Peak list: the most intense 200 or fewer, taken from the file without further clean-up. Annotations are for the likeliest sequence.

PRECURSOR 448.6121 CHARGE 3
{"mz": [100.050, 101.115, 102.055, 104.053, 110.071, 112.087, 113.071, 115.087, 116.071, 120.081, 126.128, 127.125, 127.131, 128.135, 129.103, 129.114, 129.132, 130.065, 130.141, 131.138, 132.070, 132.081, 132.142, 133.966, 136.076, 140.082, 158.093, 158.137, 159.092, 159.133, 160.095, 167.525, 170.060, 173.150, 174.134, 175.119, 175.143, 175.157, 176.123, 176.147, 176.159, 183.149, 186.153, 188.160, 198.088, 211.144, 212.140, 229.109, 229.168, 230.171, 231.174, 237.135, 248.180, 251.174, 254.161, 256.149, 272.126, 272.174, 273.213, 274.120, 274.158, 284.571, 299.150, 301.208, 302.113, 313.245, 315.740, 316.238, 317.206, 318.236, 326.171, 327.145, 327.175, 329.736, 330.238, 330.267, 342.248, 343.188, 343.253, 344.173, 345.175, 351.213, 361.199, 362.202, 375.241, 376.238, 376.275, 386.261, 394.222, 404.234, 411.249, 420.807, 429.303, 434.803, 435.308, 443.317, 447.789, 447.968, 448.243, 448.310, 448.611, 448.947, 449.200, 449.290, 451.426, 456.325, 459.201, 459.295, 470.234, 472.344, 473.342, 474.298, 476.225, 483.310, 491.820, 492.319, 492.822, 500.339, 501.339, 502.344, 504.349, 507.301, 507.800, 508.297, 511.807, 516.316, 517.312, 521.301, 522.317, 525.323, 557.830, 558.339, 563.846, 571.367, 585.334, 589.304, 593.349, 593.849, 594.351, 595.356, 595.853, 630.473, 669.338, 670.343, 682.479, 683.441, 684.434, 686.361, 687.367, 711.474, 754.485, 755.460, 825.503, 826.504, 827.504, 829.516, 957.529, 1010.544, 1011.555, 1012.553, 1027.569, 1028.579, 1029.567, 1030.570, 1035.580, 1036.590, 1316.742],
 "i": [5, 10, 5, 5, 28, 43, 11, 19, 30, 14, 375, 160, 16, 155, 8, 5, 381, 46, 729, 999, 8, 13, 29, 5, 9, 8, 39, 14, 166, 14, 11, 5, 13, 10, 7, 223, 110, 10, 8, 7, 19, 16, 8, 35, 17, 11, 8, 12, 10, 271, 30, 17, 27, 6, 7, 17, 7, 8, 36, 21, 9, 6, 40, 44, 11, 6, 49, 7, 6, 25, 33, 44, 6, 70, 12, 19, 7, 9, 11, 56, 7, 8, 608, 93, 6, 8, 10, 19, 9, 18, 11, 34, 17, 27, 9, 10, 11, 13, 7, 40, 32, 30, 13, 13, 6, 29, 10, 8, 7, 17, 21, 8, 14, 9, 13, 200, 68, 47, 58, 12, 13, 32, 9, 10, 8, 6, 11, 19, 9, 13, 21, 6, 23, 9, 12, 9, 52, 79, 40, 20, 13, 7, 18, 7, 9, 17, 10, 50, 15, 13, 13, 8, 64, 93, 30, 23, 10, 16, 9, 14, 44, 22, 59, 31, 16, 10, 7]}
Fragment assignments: reporter = 131.138, reporter = 130.141, y2 = 361.199, reporter = 129.132, reporter = 126.128, cleaved tag = 230.171, y1 = 175.119, b5^2 = 492.319, W immonium = 159.092, reporter = 127.125, reporter = 128.135, y2 M+1 = 362.202, b2^2 = 329.736, b5^2 M+1 = 492.822, y2-17 = 344.173, y5 = 686.361, b1 = 301.208, R-17 immonium = 112.087, y1-17 = 158.093, a1 = 273.213, internal-PLD = 326.171, p^3 = 448.611, cleaved tag M+1 = 231.174, p^3 M+1 = 448.947, reporter M+1 = 132.142, b4^2 = 434.803, internal-DW-28 = 274.120, y5-17 = 669.338, reporter = 127.131, internal-PL-28 = 183.149, y5 M+1 = 687.367, y3 = 476.225, b2^2 M+1 = 330.238, W immonium M+1 = 160.095, internal-DW = 302.113, internal-PL = 211.144, y3-17 = 459.201, b5-18^2 = 483.310, b4^2 M+1 = 435.308, y2-18 = 343.188, y6^2 = 522.317, y1 M+1 = 176.123, y5-17 M+1 = 670.343, a2 = 630.473, y2-17 M+1 = 345.175, internal-PLD M+1 = 327.175, R immonium = 129.114
Rank 1: (+229.16)-AK(+229.16)PLDWR
Match probability: 99%
Next best: -
Mods: a TMT 6/10/11-plex tag on the N-terminus and a TMT 6/10/11-plex tag on K2 | Chemical formula: C57[13C]8H104N14[15N]2O14 | Monoisotopic mass: 1342.8127 Da | Mass error: +1.3 ppm | Explained intensity: 70% | Cleavages seen: 5 of 6 | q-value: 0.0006 | Protein: tRNA-splicing endonuclease subunit Sen34 (Tsen34, Q8BMZ5) | Residues: 203-209 | Taxon: Mus musculus | Observed mass: 1342.814 Da

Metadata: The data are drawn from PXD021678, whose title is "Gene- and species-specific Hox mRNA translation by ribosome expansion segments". Biological source: Mus musculus. Recorded for this sample: strain: C3H/10T1/2; material: cell lysate; extract: 4xS1m aptamer RNA pulldown, RNase A eluate. The proteins underwent trypsin digestion. The measurements used LTQ Orbitrap Elite as the mass spectrometer and HCD for fragmentation.